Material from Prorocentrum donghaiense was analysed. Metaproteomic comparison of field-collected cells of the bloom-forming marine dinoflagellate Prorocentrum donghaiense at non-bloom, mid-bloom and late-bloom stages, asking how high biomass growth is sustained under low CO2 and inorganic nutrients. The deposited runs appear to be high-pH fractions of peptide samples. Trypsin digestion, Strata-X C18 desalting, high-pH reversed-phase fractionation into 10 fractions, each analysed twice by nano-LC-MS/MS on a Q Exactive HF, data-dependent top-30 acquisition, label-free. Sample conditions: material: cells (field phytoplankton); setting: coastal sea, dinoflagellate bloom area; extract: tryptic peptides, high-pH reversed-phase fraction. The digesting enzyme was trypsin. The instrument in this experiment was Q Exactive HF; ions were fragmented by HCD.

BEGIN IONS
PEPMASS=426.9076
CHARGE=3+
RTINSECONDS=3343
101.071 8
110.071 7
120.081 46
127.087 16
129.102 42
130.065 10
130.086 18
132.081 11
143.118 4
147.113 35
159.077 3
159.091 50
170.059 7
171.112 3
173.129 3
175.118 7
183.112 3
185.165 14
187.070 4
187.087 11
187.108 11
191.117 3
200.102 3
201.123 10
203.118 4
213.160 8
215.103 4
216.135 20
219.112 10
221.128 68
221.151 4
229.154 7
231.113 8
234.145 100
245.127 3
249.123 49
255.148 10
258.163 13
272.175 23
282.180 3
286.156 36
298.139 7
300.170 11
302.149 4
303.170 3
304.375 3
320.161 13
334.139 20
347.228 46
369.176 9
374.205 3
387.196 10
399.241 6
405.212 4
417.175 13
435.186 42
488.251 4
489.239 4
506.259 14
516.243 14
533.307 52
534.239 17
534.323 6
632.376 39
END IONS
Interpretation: TFADVIVWLSK (99%)
Elemental formula: C62H95N13O16 | Theoretical neutral mass: 1277.7020 Da | Mass error: -0.8 ppm | Bond coverage: 8 of 10 | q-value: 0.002 | Source protein: Eukaryotic translation initiation factor 3 subunit L (PCOR1329_LOCUS17706, A0ABN9R8X0) | Neutral mass: 1277.701 Da | Residues the ladder does not order: T1-F2, V5-I6
Matched peaks: imm(F) (120.08), y1-H2O (129.10), y1-NH3 (130.09), y1 (147.11), AD-CO internal (159.08), imm(W) (159.09), LS-CO internal (173.13), LS-H2O internal (183.11), VI-CO internal (185.17), AD internal (187.07), DV-CO internal (187.11), FA-CO internal (191.12), LS internal (201.12), VI internal (213.16), DV internal (215.10), y2-H2O (216.14), FA internal (219.11), a2 (221.13), b2-H2O (231.11), y2 (234.15), b2 (249.12), WL-CO internal (272.18), VW internal (286.16), WL internal (300.17), b3-H2O (302.15), b3 (320.16), FAD internal (334.14), y3 (347.23), IVW internal (399.24), b4-H2O (417.18), b4 (435.19), b5-H2O (516.24), y4 (533.31), y5 (632.38)